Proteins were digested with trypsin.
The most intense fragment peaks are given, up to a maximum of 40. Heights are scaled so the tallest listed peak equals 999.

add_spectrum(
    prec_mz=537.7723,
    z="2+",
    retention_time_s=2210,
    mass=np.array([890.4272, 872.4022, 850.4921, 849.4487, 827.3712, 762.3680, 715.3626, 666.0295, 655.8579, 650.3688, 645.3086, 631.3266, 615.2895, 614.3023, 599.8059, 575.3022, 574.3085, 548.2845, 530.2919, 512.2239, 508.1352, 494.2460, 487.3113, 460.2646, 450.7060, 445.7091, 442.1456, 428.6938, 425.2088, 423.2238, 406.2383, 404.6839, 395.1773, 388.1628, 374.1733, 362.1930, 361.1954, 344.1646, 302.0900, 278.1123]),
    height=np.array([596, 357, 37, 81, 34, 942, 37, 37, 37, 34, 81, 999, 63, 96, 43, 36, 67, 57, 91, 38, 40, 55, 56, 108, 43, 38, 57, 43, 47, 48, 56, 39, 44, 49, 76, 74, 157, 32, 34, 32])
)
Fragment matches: 361.20 (y2), 460.26 (y3), 574.31 (y4), 631.33 (y5), 762.37 (y6), 890.43 (y7), 615.29 (b6), 614.30 (y5-NH3)
Proposed sequence: ALQMGNVWR
Estimated probability: 99%
Mods: none
Elemental formula: C47H75N15O12S
Theoretical neutral mass: 1073.5440 Da
Precursor mass error: -13.0 ppm
Matched intensity: 62%
Backbone bonds with an ion: 6 of 8
Neutral mass: 1073.530 Da